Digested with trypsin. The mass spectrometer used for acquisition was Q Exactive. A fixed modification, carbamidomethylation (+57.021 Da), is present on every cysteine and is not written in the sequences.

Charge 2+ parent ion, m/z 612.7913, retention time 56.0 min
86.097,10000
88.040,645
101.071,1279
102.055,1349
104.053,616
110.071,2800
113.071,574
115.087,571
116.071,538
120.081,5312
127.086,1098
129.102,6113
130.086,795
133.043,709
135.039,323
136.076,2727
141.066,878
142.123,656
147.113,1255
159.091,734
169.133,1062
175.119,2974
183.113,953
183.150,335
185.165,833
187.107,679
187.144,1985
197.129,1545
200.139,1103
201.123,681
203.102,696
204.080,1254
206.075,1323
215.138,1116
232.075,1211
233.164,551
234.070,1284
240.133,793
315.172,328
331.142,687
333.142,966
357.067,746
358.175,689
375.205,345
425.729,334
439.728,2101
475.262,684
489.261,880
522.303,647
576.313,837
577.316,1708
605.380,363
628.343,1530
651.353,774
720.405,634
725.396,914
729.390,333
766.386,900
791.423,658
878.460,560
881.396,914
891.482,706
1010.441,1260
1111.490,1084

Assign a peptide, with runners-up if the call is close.
ITEDDESFRI [firm]

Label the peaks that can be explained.
* 86.097 = imm. L/I
* 88.040 = imm. D
* 102.055 = imm. E
* 120.081 = imm. F
* 187.144 = a2
* 197.129 = b2-H2O
* 215.138 = b2
* 522.303 = y4
* 881.396 = y7
* 1010.441 = y8
* 1111.490 = y9

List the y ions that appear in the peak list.
y4, y7, y8 and y9.